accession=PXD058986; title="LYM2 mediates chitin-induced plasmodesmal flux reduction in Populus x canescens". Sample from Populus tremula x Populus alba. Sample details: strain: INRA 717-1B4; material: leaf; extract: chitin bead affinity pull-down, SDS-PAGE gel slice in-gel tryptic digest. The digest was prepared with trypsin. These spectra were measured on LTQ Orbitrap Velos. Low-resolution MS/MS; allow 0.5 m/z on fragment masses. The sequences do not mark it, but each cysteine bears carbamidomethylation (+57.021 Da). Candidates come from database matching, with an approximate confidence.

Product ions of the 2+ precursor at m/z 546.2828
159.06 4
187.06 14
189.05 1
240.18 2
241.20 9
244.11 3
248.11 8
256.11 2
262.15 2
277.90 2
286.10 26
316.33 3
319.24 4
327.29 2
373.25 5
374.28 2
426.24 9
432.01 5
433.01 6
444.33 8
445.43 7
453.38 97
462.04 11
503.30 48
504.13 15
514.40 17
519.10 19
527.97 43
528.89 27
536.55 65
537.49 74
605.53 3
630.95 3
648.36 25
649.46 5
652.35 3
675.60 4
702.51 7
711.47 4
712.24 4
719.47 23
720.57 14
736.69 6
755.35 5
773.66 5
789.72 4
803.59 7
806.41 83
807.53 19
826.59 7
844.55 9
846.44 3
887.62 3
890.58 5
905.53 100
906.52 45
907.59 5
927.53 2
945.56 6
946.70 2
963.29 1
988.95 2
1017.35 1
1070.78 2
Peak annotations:
248.11,y2+
319.24,y3+
519.10,y5+
648.36,y6+
719.47,y7+
806.41,y8+
905.53,y9+
453.38,y9++
187.06,b2+
286.10,b3+
444.33,b5+
844.55,b9+
945.56,b10+
887.62,y9-H2O+
426.24,b5-H2O+
755.35,b8-H2O+
927.53,b10-H2O+
159.06,a2+
537.49,parent-H2O++
649.46,y6+ 13C
720.57,y7+ 13C
807.53,y8+ 13C
906.52,y9+ 13C
946.70,b10+ 13C
Suggested sequence: SVVSAEEAATK (confidence 0.99)
Calculated monoisotopic mass: 1090.5506 Da | Explained intensity: 63% | Bond coverage: 8 of 10 | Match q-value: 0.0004 | Precursor neutral mass: 1090.551 Da | Order taken from the database: S1-V2, E7-A8